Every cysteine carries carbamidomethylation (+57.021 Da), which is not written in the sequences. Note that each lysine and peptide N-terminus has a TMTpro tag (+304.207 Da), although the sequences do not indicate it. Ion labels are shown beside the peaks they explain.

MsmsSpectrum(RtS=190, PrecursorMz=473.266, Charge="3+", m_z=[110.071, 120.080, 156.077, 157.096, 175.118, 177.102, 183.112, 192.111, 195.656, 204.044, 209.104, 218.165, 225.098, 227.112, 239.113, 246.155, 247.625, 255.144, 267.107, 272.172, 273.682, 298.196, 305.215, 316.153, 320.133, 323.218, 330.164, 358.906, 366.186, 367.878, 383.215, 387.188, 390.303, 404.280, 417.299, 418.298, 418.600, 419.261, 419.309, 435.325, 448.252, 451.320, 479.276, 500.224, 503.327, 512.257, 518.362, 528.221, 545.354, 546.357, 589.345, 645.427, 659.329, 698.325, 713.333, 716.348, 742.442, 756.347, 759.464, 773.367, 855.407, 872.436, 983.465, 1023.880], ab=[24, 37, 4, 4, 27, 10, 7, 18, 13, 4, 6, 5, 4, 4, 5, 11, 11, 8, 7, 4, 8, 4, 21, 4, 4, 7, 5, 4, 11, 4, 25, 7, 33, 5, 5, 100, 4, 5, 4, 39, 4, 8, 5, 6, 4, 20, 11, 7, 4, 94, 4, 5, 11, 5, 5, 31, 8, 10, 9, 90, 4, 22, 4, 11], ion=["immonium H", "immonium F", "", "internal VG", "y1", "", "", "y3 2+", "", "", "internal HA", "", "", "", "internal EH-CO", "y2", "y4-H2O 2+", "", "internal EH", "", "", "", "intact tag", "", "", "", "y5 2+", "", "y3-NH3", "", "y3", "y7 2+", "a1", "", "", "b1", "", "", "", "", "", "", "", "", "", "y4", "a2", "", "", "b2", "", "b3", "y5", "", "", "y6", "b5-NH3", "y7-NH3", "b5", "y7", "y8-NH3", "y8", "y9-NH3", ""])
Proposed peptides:
#1 LQVGGFEHAR, very strong, 99%
Elemental formula: C57[13C]7H101N17[15N]2O17; Explained intensity: 75%; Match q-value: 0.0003; Source protein: Mitochondrial thiamine pyrophosphate carrier (SLC25A19, Q9HC21); Protein positions: 244-253; Taxon: Homo sapiens; Neutral mass: 1416.776 Da; Order taken from the database: none

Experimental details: The origin of the sample is Homo sapiens. Urea lysis, LysC/trypsin digestion, HLB desalting, TMT labelling with a pooled internal standard per batch, high-pH reversed-phase offline fractionation, nano C18 180-min gradient, data-dependent HCD MS/MS on Orbitrap Astral. Sample details: run type: fraction series; material: spinal cord tissue; extract: high-pH reversed-phase peptide fraction; fraction: 87. The proteins had been digested by trypsin. MS/MS on Orbitrap Astral, fragmentation by HCD.